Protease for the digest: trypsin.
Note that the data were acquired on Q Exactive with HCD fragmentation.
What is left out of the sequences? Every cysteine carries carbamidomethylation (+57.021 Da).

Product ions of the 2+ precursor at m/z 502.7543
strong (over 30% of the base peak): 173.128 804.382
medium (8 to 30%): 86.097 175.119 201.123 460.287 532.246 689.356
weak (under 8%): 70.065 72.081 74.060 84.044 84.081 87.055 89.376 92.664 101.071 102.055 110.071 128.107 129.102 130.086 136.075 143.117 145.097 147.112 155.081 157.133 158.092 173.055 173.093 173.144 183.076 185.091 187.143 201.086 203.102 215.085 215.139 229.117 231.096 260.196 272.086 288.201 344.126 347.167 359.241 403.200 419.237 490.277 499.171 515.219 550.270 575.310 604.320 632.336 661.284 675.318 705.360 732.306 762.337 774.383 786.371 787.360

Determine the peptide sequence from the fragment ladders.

Converting the precursor at m/z 502.7543 (2+) to neutral mass gives 1003.494 Da.

y-ion ladder, read starting at the C-terminus, from H2O plus a proton (19.018):
y1 175.119: +156.101 = R
y2 288.201: +113.082 = L/I
y3 359.241: +71.040 = A
y4 460.287: +101.046 = T
y5 575.310: +115.023 = D
y6 632.336: +57.026 = G
y7 689.356: +57.020 = G
y8 804.382: +115.026 = D
Going from the last y ion to the whole peptide (MH+): 200.12 = a gap (could be L/I + S, or T + V, in either order)

So far the sequence reads [200.12 Da]DGGDTALR, with masses in place of the unread parts. Leu and Ile weigh the same, so both are written L.

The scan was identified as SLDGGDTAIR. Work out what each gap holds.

SL accounts for the 200.12 gap (calc. 200.116).
The peptide's calculated mass is 1003.493 Da.

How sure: firm, 99%
Marked peaks:
T immonium	74.060
L/I immonium	86.097
int. TA-CO	145.097
int. TA-H2O	155.081
y1-NH3	158.092
int. DG	173.055
int. TA	173.093
a2	173.128
y1	175.119
b2	201.123
int. LD	229.117
y2	288.201
y3	359.241
y4	460.287
y5	575.310
y6	632.336
y7	689.356
y8-H2O	786.371
y8-NH3	787.360
y8	804.382